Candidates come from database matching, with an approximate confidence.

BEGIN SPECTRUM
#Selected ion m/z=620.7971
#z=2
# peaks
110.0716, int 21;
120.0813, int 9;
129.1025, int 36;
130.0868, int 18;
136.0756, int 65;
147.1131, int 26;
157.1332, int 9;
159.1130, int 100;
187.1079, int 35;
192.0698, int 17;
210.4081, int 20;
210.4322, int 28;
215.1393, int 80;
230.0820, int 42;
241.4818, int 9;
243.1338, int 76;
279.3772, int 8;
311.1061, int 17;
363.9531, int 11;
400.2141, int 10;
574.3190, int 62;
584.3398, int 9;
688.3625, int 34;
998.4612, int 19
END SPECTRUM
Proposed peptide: LEYM[Oxidation]NPGSSVK
Conf.: strong, 90%
Other possibilities: n/a
Elemental formula: C53H85N13O19S
Calculated mass: 1239.5805 Da
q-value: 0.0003
Species: Bacillus subtilis
Neutral mass: 1239.580 Da
Annotated peaks: 129.1025 (y1-H2O); 130.0868 (y1-NH3); 136.0756 (Imm-Y); 147.1131 (y1); 159.1130 (SV-CO internal); 187.1079 (SV internal); 215.1393 (a2); 243.1338 (b2); 311.1061 (YM[Oxidation] internal); 574.3190 (y6); 688.3625 (y7); 998.4612 (y9)

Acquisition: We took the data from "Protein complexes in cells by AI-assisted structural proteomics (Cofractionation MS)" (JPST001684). Organism(s): Bacillus subtilis subsp. subtilis str. 168. Experimental condition: strain: 168. The peptides result from digestion with trypsin. MS/MS acquired on Q Exactive.